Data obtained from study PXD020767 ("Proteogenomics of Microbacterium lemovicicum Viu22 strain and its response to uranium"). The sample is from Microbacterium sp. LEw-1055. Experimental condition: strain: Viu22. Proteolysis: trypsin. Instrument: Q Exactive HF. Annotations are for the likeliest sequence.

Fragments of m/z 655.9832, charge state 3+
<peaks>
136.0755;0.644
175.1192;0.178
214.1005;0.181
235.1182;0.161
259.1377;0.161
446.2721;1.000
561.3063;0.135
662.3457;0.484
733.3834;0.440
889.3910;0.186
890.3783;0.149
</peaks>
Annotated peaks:
ion	m/z
y1 +R	175.1192
y4 +GLT	446.2721
y5 +D	561.3063
y6 +T	662.3457
y7 +A	733.3834
b8	889.3910
y2-NH3	259.1377
PH internal	235.1182
imm(Y)	136.0755
Putative peptide: GGTPHFEYVSSAATDGLTR
Certainty: highly likely, 90%
Alternatives: -
Chemical formula: C85H128N24O30 | Theoretical neutral mass: 1964.9228 Da | Share of listed intensity explained: 91% | Measured neutral mass: 1964.928 Da